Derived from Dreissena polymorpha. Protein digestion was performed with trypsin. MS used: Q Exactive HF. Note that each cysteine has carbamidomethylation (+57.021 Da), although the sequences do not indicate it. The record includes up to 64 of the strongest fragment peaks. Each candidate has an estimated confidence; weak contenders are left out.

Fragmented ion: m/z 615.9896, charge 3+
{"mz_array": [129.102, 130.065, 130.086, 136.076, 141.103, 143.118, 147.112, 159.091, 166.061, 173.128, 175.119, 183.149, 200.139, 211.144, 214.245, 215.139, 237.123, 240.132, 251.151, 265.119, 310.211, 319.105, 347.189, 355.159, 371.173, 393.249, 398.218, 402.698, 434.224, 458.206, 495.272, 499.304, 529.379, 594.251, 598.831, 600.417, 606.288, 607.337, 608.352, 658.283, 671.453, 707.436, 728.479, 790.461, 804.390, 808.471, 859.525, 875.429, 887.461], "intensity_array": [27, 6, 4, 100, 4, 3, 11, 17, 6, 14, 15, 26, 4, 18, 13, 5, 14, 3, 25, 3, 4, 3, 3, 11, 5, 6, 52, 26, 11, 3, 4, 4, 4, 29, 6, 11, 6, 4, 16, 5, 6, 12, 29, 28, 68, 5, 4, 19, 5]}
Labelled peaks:
y1 +K	147.112
y3 +AE	347.189
y4 +S	434.224
y5 +C	594.251
y7 +PI	804.390
y7^2	402.698
y8 +A	875.429
b2 +IH	251.151
b3 +F	398.218
b4 +P	495.272
b5 +L	608.352
b7 +VT	808.471
y1-H2O	129.102
y1-NH3	130.086
b7-H2O	790.461
int(PL-CO)	183.149
int(PL)	211.144
int(TY-CO)	237.123
int(TY)	265.119
int(PLV)	310.211
int(CSA)	319.105
int(PIC)	371.173
int(PICS)	458.206
int(PICSAE)	658.283
Y immonium	136.076
Proposed peptide: IHFPLVTYAPICSAEK (confidence 0.99)
Modified residues: only the fixed ones
Elemental formula: C86H132N20O23S
Calculated mass: 1844.9495 Da
Backbone bonds with an ion: 11 of 15
Species: Dreissena polymorpha
Observed mass: 1844.947 Da